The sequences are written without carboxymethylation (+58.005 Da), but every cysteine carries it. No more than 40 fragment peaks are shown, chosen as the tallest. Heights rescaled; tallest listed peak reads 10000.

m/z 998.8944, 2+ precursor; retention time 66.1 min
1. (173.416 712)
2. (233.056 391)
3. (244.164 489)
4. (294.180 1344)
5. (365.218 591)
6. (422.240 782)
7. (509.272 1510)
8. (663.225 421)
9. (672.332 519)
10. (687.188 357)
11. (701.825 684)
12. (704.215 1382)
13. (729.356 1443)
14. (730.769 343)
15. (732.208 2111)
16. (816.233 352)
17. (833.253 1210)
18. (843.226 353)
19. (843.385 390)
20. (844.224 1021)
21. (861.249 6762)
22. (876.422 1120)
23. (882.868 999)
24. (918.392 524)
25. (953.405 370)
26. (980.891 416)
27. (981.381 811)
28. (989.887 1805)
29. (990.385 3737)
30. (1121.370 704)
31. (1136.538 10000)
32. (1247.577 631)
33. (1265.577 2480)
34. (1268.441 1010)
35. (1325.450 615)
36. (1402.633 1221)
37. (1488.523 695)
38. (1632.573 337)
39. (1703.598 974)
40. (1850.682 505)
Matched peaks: y2 294.18, y3 365.22, y4 422.24, y5 509.27, y6 672.33, y7 729.36, y8 876.42, y10 1136.54, y11 1265.58, y12 1402.63, y12^2+ 701.83, y15^2+ 882.87, y16^2+ 918.39, b2 233.06, b6 732.21, b7 861.25, b9 1121.37, b10 1268.44, b11 1325.45, b11^2+ 663.23, b12 1488.52, b14 1632.57, b15 1703.60, b16 1850.68, y11-H2O 1247.58, b7-H2O 843.23, b7-NH3 844.22, a6 704.22, a7 833.25, prec-H2O^2+ 989.89, prec-NH3^2+ 990.39
Hits:
* CACSNHEPYFGYSGAFK (confidence 99%)
Molecular formula: C88H117N21O29S2
Calculated monoisotopic mass: 1995.7767 Da
Matched intensity: 92%
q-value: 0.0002
Precursor neutral mass: 1995.774 Da
Stretches of unproven order: C3-N5, P8-Y9

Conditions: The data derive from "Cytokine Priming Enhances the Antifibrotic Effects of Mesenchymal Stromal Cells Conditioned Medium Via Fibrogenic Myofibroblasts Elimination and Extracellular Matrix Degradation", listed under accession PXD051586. The sample material stems from Homo sapiens. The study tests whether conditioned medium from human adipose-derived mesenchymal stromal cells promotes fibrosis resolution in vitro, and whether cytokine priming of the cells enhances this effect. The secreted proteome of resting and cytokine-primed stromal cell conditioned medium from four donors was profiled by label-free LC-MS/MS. Recorded for this sample: strain: adipose-derived mesenchymal stromal cells; material: conditioned medium; treatment: none (resting); extract: proteins retained on 3 kDa filter. The digesting enzyme was trypsin. MS used: Orbitrap Fusion.